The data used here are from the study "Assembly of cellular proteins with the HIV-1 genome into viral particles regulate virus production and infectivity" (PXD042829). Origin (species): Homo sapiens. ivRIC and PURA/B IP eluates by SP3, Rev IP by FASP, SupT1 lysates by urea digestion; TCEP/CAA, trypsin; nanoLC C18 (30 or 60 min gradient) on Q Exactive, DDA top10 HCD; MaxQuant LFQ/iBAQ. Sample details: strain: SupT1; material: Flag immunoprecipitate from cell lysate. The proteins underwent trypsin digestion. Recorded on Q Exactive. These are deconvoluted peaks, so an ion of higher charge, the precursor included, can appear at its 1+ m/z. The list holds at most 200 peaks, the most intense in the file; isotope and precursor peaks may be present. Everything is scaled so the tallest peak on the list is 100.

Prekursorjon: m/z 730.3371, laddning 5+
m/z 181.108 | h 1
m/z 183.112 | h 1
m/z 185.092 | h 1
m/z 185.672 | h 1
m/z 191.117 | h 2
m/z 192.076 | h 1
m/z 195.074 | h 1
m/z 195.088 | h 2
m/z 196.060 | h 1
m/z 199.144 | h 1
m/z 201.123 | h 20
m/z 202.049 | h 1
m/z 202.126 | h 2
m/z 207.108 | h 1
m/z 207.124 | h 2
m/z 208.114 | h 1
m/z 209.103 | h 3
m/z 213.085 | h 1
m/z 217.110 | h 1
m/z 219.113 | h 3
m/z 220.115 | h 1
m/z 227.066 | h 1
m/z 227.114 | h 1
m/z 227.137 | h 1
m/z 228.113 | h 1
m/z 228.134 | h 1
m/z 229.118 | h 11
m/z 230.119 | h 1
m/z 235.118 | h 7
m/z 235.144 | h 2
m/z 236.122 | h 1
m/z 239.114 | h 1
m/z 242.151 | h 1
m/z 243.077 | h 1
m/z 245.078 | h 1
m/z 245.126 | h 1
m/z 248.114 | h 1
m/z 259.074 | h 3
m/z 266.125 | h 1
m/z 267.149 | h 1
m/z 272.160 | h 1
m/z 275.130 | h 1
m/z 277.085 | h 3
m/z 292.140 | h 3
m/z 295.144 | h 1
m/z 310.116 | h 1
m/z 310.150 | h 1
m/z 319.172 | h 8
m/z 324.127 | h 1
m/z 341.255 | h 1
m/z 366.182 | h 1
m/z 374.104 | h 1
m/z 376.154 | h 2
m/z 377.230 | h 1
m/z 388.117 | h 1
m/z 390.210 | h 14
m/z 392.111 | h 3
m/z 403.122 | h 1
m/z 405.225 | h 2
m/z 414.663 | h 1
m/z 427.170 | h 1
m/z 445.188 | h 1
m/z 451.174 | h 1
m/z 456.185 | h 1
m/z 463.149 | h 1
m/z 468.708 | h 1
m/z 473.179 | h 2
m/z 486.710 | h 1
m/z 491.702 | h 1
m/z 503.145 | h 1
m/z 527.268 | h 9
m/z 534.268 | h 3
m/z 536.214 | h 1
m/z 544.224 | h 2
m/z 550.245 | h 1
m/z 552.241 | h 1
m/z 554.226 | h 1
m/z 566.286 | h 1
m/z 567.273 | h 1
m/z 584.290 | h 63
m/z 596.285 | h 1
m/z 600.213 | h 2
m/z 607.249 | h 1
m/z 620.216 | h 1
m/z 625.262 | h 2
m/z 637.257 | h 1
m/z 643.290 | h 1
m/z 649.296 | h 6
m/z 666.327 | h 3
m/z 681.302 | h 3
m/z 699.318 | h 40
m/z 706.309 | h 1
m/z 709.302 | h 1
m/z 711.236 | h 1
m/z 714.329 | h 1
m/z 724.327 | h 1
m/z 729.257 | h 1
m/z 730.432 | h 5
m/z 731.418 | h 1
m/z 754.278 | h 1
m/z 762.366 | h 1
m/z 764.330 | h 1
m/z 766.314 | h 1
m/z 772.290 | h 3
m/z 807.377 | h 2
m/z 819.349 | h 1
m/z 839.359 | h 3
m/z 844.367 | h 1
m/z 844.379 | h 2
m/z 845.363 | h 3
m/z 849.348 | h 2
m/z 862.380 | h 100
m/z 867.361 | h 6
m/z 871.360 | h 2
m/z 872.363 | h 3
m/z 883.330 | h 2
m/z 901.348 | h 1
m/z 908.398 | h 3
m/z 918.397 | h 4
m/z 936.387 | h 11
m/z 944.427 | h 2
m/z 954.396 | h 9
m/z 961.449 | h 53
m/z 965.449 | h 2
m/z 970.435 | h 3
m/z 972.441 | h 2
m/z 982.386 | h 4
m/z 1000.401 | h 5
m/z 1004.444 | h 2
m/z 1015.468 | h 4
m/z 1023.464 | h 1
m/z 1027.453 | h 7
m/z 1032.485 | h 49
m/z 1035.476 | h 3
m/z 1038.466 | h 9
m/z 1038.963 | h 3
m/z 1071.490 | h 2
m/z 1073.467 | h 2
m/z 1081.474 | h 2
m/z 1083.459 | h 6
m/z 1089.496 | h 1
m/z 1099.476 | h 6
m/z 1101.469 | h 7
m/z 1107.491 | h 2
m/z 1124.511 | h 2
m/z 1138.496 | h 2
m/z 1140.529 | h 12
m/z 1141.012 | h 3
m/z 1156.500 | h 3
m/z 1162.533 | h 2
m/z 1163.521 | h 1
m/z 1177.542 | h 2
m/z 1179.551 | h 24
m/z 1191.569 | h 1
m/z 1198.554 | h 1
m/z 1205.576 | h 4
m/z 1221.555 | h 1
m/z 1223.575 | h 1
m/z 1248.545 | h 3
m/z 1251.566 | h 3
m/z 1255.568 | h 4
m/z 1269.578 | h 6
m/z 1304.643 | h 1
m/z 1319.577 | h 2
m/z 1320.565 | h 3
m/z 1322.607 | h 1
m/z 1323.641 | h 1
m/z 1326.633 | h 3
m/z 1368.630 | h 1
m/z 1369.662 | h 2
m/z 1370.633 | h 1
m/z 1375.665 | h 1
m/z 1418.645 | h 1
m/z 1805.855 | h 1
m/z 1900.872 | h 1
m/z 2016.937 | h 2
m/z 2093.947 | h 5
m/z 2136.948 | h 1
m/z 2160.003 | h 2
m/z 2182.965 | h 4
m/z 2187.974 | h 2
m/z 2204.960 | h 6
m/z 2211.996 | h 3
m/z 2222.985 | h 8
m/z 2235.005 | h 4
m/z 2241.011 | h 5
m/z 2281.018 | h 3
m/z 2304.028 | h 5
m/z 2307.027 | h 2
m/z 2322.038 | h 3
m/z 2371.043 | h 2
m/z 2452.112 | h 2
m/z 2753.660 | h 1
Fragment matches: y(3) +GSR at 319.17 | y(4) +A at 390.21 | y(5) +H at 527.27 | y(6) +G at 584.29 | y(7) +D at 699.32 | y(8) +Y at 862.38 | y(9) +V at 961.45 | y(10) +A at 1032.49 | y(11) +F at 1179.55 | y(12) +F at 1326.63 | y(18)++ at 1023.46 | y(19) +H at 2182.97 | b(2) +VE at 229.12 | b(3) +M(ox) at 376.15 | b(7)++ at 414.66 | b(9) +TA at 1000.40 | b(10) +V at 1099.48 | b(10)++ at 550.25 | b(11) +V at 1198.55 | b(12) +G at 1255.57 | b(19) at 2016.94 | b(20) +W(diox) at 2235.01 | b(21) +S at 2322.04 | y(2)-NH3 at 245.13 | y(6)-H2O at 566.29 | y(7)-H2O at 681.30 | y(8)-H2O at 844.38 | y(8)-NH3 at 845.36 | y(9)-NH3 at 944.43 | y(10)-NH3 at 1015.47 | y(11)-NH3 at 1162.53 | y(19)-NH3++ at 1083.46 | b(8)-H2O++ at 456.19 | b(9)-H2O at 982.39 | b(9)-H2O++ at 491.70 | b(10)-CH4SO at 1035.48 | b(10)-H2O at 1081.47 | b(12)-CH4SO at 1191.57 | b(13)-CH4SO at 1304.64 | b(21)-H2O at 2304.03 | a(2) at 201.12 | int. AH-CO at 181.11 | int. FA-CO at 191.12 | int. HG at 195.09 | int. VV at 199.14 | int. PH-CO at 207.12 | int. AH at 209.10 | int. FA at 219.11 | int. ED-H2O at 227.07 | int. PH at 235.12 | int. HT at 239.11 | int. ED at 245.08 | int. EM(ox)-H2O at 259.07 | int. GHA at 266.13 | int. FF-CO at 267.15 | int. TAV at 272.16 | int. EM(ox) at 277.09 | int. PHG at 292.14 | int. FF at 295.14 | int. DGH at 310.12 | int. AHT at 310.15 | int. FFA at 366.18 | int. M(ox)ED-H2O at 374.10 | int. M(ox)ED at 392.11 | int. GIPH at 405.23 | int. EDW(diox) at 463.15 | int. YDGH at 473.18 | int. PHGLE at 534.27 | int. PHGLED at 649.30 | a(2) iso1 at 202.13 | int. FA iso1 at 220.12 | b(2) iso1 at 230.12 | int. PH iso1 at 236.12
Peptide call: VEM(ox)EDAHTAVVGIPHGLEDW(diox)SFFAVYDGHAGSR
Chance of being right: 85%
Runners-up: other [15%]
Modified residues: oxidation on M3 and dioxidation on W20
Theoretical neutral mass: 3646.6423 Da
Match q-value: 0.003
Source protein: Protein phosphatase 1B (PPM1B, O75688)
Location: 34-66
Precursor neutral mass: 3646.649 Da
Residues whose order the peaks leave open: V1-E2, E4-H7, T8-A9, I13-P14, G16-D19, G31-R33